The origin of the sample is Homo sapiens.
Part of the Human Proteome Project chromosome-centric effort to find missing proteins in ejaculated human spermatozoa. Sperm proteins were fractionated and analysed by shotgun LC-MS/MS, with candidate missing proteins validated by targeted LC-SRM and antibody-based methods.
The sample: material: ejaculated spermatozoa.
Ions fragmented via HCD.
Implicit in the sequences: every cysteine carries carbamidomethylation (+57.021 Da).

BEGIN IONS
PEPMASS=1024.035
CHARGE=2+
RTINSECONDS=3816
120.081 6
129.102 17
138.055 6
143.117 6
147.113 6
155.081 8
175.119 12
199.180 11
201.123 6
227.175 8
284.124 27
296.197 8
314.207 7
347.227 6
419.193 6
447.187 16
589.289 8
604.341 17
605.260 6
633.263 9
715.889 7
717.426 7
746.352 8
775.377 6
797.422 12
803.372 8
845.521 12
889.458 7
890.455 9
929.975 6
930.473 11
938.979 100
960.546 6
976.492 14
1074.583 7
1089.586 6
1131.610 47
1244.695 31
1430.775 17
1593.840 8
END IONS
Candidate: GLPGEYWLGNDKISQLTR (prob. 0.99)
Matched intensity: 77%; Bonds covered: 12 of 17; From protein: Fibrinogen beta chain (FGB, P02675); Residues: 317-334; Taxon: Homo sapiens
Fragment ions: 175.119 y1+ +R, 604.341 y5+, 717.426 y6+ +I, 845.521 y7+ +K, 960.546 y8+ +D, 1074.583 y9+ +N, 1131.610 y10+ +G, 1244.695 y11+ +L, 1430.775 y12+ +W, 715.889 y12++, 1593.840 y13+ +Y, 797.422 y13++, 890.455 y15++ +GE, 938.979 y16++ +P, 803.372 b7+, 929.975 y16-H2O++, 930.473 y16-NH3++, 143.117 a2+, 775.377 a7+, 155.081 internal PG, 201.123 internal IS, 284.124 internal PGE, 447.187 internal PGEY, 633.263 internal PGEYW, 746.352 internal PGEYWL